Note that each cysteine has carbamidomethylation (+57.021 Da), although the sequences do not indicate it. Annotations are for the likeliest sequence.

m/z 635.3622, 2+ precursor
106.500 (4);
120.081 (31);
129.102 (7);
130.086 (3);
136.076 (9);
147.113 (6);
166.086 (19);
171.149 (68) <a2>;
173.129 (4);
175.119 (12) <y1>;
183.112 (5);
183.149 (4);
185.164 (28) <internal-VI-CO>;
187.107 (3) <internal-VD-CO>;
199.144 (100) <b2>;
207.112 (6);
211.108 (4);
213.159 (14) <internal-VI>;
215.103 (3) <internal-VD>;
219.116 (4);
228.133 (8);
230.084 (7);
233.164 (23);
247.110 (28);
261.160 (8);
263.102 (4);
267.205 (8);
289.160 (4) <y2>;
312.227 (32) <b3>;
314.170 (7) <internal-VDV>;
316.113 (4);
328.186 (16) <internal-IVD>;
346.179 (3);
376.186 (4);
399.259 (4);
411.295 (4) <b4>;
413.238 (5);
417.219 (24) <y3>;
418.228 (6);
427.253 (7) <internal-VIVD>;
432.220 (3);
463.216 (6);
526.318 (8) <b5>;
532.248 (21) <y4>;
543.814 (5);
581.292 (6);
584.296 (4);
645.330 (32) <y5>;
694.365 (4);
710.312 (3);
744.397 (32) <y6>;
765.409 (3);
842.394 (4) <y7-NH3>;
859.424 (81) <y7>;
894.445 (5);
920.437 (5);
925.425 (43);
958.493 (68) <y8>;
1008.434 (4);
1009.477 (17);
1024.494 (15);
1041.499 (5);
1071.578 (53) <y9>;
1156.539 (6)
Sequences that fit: {"VVIVDVIDQNR": "99%"}
PTMs: none
Elemental formula: C55H96N16O18
Theoretical neutral mass: 1268.7089 Da
Precursor mass error: +0.8 ppm
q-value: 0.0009
Protein: Large ribosomal subunit protein eL14 domain-containing protein (AXG93_1333s1040, A0A176WRL1)
Position in protein: 25-35
Stretches of unproven order: none

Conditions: The sample derives from Marchantia polymorpha. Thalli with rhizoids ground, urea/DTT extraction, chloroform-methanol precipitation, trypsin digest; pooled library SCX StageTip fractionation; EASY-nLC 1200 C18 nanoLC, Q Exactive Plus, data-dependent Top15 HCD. Sample details: run type: fraction series; material: thallus with rhizoids; pooled conditions: Tak-1, Tak-2, Mpfer-1, Mpmri-1; extract: strong cation exchange fractionation; fraction: SCX fraction 6. Proteins were cut into peptides with trypsin. Mass spectrometer: Q Exactive Plus. Fragmentation method: HCD.